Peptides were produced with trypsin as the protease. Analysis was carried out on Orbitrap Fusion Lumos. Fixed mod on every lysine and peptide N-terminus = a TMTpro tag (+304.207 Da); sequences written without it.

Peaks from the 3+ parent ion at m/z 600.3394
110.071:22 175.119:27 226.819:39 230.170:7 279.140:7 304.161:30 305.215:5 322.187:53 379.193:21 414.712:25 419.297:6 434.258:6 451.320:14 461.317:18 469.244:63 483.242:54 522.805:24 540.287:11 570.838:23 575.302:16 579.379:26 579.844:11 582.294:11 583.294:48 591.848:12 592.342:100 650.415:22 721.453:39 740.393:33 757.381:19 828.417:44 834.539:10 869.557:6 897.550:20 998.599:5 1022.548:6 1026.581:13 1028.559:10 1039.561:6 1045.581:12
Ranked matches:
* EHGEAHIAAGAK [0.80]
* EHGEAHLAAGAK [0.20]
These differ only by I and L, which have the same mass.
Observed mass: 1797.996 Da
Peak identities for the leading candidate: b6++ (483.24); int(AHI) (322.19); b5 (828.42); y5 (721.45); y3 (579.38); b5++ (414.71); y4 (650.42); imm. H (110.07); b4++ (379.19); b4 (757.38); b8++ (575.30); y1 (451.32); y6 (834.54); b1 (434.26); whole tag (305.22)